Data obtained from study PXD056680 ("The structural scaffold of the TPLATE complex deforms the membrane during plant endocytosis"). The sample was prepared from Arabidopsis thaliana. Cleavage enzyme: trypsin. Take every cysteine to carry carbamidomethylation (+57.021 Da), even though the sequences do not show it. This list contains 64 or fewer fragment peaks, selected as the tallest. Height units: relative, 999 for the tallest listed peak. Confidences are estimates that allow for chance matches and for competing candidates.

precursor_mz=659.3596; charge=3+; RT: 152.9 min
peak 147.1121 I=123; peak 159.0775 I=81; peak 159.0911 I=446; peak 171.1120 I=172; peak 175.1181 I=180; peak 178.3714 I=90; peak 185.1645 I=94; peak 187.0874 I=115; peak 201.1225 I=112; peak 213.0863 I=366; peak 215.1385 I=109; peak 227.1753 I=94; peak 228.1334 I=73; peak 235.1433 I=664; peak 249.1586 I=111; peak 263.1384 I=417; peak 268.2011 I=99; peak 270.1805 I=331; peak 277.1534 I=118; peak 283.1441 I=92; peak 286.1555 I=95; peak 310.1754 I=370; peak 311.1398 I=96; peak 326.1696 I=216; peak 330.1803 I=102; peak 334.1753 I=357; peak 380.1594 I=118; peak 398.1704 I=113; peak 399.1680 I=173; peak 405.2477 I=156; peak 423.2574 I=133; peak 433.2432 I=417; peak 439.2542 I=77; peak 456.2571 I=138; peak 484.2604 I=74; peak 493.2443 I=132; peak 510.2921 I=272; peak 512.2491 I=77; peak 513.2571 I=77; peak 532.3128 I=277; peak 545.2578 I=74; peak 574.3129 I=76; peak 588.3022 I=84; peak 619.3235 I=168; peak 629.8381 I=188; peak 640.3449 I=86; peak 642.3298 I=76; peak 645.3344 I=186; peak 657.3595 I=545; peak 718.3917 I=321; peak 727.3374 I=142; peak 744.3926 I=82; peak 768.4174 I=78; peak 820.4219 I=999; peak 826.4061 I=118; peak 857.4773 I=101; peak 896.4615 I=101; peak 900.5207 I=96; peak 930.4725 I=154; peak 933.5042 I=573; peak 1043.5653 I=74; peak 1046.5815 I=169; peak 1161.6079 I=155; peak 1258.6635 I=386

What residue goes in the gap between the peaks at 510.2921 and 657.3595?
Observed 147.0674, residue mass 147.0684, matched to phenylalanine (F).

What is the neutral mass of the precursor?
Using (m/z − 1.00728) × 3, the mass is 1975.057 Da.

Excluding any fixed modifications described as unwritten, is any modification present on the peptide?
The answer is no.

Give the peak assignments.
147.1121 -> y1 | 159.0911 -> immonium W | 171.1120 -> internal VA | 201.1225 -> internal SI | 213.0863 -> internal PD | 227.1753 -> internal IL | 235.1433 -> a2 | 249.1586 -> internal LY-CO | 263.1384 -> b2 | 270.1805 -> internal VAV | 277.1534 -> internal LY | 283.1441 -> internal YF-CO | 286.1555 -> internal VW | 310.1754 -> y2 | 311.1398 -> internal YF | 326.1696 -> internal PDI | 334.1753 -> b3 | 380.1594 -> internal YFS-H2O | 398.1704 -> internal YFS | 399.1680 -> internal WPD | 405.2477 -> y3-H2O | 423.2574 -> y3 | 433.2432 -> b4 | 439.2542 -> internal PDIL | 456.2571 -> internal AVVW | 510.2921 -> y4 | 512.2491 -> internal WPDI | 532.3128 -> b5 | 629.8381 -> y10++ | 657.3595 -> y5 | 718.3917 -> b6 | 820.4219 -> y6 | 930.4725 -> b8 | 933.5042 -> y7 | 1043.5653 -> b9 | 1046.5815 -> y8 | 1161.6079 -> y9 | 1258.6635 -> y10

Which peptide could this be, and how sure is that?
{"YVAVVWPDILYFSIYK": "firm"}

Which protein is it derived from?
Transducin/WD40 repeat-like superfamily protein (TWD40-2, F4KIH8), residues 492 to 507 (not unique: other genes encoding it, 6).